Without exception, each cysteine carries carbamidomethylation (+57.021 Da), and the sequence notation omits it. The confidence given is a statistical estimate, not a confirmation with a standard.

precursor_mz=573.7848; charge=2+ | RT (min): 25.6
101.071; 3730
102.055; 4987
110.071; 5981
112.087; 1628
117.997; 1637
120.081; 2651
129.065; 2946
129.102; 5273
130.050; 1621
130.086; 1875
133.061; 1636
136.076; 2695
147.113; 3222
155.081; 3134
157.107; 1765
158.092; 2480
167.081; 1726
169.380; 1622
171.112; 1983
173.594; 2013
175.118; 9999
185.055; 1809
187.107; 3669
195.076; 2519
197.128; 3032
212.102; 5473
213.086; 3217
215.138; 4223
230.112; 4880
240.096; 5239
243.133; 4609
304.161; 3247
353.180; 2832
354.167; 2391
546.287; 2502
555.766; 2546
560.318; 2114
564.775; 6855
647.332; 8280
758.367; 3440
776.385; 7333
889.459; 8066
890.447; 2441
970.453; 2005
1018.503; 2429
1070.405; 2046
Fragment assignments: 101.071 a1 | 102.055 Imm-E | 112.087 Imm-R-NH3 | 157.107 y1-H2O | 158.092 y1-NH3 | 175.118 y1 | 215.138 int. EL-CO | 230.112 a2 | 240.096 b2-H2O | 243.133 int. EL | 304.161 y2 | 353.180 b3-H2O | 354.167 b3-NH3 | 546.287 y4 | 564.775 precursor-H2O²⁺ | 647.332 y5 | 758.367 y6-H2O | 889.459 y7 | 1018.503 y8
Putative peptide: QELETELER
Assignment confidence: 99%
Modified residues: none | Formula: C47H79N13O20 | Calculated mass: 1145.5564 Da | Error: -1.2 ppm | Cleavages seen: 6 of 8 | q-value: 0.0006 | From protein: Golgin subfamily A member 5 (GOLGA5, Q8TBA6) | Position in protein: 529-537 | Neutral mass: 1145.555 Da | Order taken from the database: L3-E4, E6-L7

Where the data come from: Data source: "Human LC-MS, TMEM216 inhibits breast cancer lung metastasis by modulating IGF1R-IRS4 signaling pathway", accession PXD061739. The sample comes from Homo sapiens. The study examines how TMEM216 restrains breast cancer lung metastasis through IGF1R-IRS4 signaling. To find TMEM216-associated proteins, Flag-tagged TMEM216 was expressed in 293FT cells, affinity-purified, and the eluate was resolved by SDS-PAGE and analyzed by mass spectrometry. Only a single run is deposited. Sample conditions: strain: 293FT; material: cells; genotype: Flag-TMEM216 expression; treatment: Flag pull-down, bait TMEM216; extract: anti-Flag affinity eluate, SDS-PAGE gel band. Proteolytic enzyme: trypsin. MS/MS on Q Exactive, fragmentation by HCD.